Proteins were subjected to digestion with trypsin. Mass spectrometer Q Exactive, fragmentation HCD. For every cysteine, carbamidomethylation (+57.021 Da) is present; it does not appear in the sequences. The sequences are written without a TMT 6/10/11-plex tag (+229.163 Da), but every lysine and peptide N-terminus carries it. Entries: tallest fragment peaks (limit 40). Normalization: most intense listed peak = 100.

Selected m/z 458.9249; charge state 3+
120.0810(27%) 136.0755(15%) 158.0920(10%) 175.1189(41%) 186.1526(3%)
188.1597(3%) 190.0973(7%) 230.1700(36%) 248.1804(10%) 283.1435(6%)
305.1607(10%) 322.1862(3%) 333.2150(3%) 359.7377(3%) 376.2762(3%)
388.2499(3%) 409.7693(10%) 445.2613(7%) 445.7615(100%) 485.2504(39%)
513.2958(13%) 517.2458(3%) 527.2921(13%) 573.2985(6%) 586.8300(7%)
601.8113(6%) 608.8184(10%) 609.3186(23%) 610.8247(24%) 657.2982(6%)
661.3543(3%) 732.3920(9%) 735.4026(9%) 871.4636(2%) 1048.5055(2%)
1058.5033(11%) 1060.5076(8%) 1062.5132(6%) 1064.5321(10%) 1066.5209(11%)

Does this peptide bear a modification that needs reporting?
No modifications to list.

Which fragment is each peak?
{"445.7615": "b4++", "175.1189": "y1", "485.2504": "y3", "230.1700": "cleaved tag", "120.0810": "imm. F", "136.0755": "imm. Y", "527.2921": "b5++", "158.0920": "y1-NH3", "305.1607": "y2-NH3", "657.2982": "y5", "388.2499": "b3++", "359.7377": "b2++", "333.2150": "a1", "322.1862": "y2"}

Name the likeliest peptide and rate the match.
MKGDYFR
Estimated confidence: 0.99
Other possibilities: none

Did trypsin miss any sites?
Missed cleavage count: 1; located after K2.